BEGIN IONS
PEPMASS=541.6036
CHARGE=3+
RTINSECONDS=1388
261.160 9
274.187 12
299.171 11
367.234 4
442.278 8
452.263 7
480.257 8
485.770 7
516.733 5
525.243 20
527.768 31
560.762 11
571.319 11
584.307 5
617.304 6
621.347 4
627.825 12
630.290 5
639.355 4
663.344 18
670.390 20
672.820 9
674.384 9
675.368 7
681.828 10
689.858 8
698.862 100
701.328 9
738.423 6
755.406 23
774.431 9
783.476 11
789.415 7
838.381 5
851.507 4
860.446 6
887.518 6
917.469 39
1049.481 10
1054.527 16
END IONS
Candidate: FLELAPNHAYYER 99%
Calculated mass: 1621.7889 Da; Mass error: +0.0 ppm; Backbone bonds with an ion: 7 of 12; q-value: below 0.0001; Protein's organism: Myxococcus xanthus; Measured neutral mass: 1621.789 Da
Interpreted peaks:
261.160 b2
516.733 y8-NH3 2+
525.243 y8 2+
560.762 y9 2+
617.304 y10 2+
630.290 y4
672.820 y11-H2O 2+
681.828 y11 2+
701.328 y5
838.381 y6
1049.481 y8
Probable second peptide in the scan: LLAASLHGADASLEVR (3+), giving y2 274.187, y6 674.384, y7 789.415, y8 860.446, y9 917.469, y10 1054.527

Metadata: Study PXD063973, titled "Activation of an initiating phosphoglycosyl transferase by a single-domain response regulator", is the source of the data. The sample material stems from Myxococcus xanthus DK 1622. Sample details: strain: DK1622 background; material: cells. Proteins were digested with trypsin. Which instrument and fragmentation? Orbitrap Exploris 480 and HCD.